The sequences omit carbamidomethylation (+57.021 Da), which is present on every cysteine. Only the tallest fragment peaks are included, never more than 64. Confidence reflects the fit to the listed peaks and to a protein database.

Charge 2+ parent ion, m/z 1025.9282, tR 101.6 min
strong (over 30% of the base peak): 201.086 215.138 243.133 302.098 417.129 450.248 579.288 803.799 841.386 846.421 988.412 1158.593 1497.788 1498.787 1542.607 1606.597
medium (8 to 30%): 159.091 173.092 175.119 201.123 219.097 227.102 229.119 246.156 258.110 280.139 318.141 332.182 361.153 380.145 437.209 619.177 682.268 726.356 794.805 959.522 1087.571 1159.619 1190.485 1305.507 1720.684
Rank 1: AAHGLEFDM(ox)SDDGEDILEA
Probability correct: 99%
Next best: none close
PTMs: oxidation on M9
Molecular formula: C85H127N21O36S
Calculated mass: 2049.8473 Da
Precursor error: -2.7 ppm
Intensity explained: 61%
Bond coverage: 11 of 18
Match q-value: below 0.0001
Protein match: Protein RecA (recA, Q5LRU0)
Protein positions: 329-347
Species: Ruegeria pomeroyi
Neutral mass: 2049.842 Da
Stretches of unproven order: A1-H3, G4-L5, S10-D11, G13-D15, E18-A19
Identified fragments: y2-18 201.086 | int. DI-28 201.123 | int. LE-28 215.138 | y2 219.097 | int. DI 229.119 | int. LE 243.133 | b3 280.139 | int. DGE 302.098 | y3 332.182 | b5 450.248 | b6 579.288 | b7 726.356 | b15-18^2+ 794.805 | b15^2+ 803.799 | b8 841.386 | b9 988.412 | b11 1190.485 | b12 1305.507 | b15-64 1542.607 | b15 1606.597

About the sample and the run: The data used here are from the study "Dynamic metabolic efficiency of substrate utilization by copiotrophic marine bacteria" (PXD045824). Species listed for the study: Alteromonas macleodii and Ruegeria pomeroyi DSS-3. Conditions of this sample: strain: DSS-3; material: cells; medium: acetate. Protease used: trypsin. The peptides were measured on Orbitrap Fusion.